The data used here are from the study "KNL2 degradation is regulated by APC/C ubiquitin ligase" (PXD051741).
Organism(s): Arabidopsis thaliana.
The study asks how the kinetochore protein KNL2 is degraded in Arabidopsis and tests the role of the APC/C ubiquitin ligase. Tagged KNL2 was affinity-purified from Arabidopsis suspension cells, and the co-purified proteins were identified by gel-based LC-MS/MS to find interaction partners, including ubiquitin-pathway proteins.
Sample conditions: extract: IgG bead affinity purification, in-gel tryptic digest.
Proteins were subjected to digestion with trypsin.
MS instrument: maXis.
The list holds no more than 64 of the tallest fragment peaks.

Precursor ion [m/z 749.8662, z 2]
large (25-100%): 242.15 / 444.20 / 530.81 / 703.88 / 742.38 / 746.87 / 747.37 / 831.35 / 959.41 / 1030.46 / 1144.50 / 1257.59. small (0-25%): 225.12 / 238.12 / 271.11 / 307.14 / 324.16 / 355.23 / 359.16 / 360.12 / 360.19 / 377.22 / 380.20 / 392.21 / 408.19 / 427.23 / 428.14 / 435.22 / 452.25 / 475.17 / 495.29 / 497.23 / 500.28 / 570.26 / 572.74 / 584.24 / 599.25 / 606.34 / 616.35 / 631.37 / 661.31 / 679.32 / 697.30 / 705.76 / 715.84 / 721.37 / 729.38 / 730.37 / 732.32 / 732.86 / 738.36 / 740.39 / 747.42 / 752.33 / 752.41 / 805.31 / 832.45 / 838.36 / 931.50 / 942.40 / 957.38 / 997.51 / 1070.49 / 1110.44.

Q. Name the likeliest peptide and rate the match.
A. LQINAQNC(cam)LHC(cam)K
Estimated probability: 0.99
Runners-up: none

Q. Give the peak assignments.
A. 307.14 = y2; 444.20 = y3; 831.35 = y6; 959.41 = y7; 1030.46 = y8; 1144.50 = y9; 572.74 = y9²⁺; 1257.59 = y10; 242.15 = b2; 355.23 = b3; 942.40 = y7-NH3; 225.12 = b2-NH3; 452.25 = b4-NH3; 427.23 = int. QINA

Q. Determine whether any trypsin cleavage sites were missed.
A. None were missed.

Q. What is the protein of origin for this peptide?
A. Electron transfer flavoprotein-ubiquinone oxidoreductase, mitochondrial (ETFQO, O22854), residues 595 to 606 (other genes whose proteins hold it: 3).

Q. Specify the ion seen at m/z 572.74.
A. Ion y9²⁺ is the peak at m/z 572.74: the last 9 residues (NAQNCLHCK), charge 2+.

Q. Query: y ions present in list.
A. y2, y3, y6, y7, y8, y9 and y10.